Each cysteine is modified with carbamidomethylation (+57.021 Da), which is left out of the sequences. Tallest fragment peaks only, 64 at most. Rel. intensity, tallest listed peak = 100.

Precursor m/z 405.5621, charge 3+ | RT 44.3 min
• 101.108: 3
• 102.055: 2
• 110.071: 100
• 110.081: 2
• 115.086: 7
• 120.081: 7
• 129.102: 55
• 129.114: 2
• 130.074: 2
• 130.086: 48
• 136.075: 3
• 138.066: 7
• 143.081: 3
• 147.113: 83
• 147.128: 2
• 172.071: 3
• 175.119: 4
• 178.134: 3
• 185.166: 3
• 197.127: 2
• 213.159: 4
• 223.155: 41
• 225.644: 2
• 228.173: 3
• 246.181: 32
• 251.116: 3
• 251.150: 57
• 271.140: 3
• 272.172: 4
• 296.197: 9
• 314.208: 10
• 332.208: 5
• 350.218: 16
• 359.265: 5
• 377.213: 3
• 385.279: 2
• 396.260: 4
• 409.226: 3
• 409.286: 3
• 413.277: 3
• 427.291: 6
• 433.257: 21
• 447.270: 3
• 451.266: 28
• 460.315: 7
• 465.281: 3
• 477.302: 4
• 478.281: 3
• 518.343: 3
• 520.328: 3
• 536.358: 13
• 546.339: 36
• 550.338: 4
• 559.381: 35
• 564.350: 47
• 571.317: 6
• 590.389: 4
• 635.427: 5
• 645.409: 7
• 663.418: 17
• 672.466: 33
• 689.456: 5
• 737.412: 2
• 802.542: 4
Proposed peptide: HLNLTNIHPR
Probability: 0.45
Peak labels:
- Imm-H, 110.071
- b2, 251.150
- a2, 223.155
- y2, 272.172
- y1, 175.119
- b4, 478.281
- y3, 409.226
- y6, 737.412
- Imm-R, 129.114
Probable second peptide in the scan: HLVTIVK, charge 2, m/z 405.27; its peaks: y1 147.113, y2 246.181, b3 350.218, y3 359.265, b4 451.266, y4 460.315, y5 559.381, b5 564.350, b6 663.418, y6 672.466

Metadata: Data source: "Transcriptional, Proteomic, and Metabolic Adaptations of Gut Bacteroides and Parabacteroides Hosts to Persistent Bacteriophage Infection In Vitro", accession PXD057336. The digesting enzyme was trypsin. Data were collected with HCD fragmentation on Orbitrap Exploris 480.